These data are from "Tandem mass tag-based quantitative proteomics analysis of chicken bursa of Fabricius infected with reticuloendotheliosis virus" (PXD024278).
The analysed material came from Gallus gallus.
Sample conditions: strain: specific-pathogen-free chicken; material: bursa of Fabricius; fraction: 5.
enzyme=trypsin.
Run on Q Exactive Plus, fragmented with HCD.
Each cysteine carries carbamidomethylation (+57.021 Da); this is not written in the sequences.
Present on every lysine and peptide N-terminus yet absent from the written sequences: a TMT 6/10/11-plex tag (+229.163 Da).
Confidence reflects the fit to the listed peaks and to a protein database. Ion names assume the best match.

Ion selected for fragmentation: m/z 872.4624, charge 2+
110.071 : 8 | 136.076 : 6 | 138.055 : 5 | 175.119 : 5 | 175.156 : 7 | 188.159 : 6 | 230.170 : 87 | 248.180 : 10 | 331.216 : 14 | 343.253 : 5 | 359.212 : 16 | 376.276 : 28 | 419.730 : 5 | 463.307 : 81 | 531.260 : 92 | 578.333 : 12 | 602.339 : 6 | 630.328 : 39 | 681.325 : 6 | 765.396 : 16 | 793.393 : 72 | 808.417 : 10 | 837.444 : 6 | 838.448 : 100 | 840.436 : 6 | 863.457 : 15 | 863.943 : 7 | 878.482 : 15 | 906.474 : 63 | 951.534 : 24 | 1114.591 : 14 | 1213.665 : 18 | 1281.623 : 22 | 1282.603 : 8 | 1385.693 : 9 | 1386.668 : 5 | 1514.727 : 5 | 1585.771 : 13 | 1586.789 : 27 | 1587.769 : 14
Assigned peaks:
136.076 → imm Y
230.170 → tag ion
331.216 → a1
359.212 → b1
376.276 → y1
419.730 → y5++
463.307 → y2
531.260 → b3
578.333 → y3
630.328 → b4
765.396 → a5
793.393 → b5
838.448 → y5
863.457 → prec-H2O++
863.943 → prec-NH3++
878.482 → a6
906.474 → b6
951.534 → y6
1114.591 → y7
1213.665 → y8
1281.623 → b9
Best candidate: EGDVYLPYDSK
Conf.: very strong
Alternative assignments: none
Modified residues: only the fixed ones; Error: -1.7 ppm; Intensity explained: 82%; Bonds covered: 8 of 10; Measured neutral mass: 1742.910 Da; Residues whose order the peaks leave open: G2-D3, P7-Y8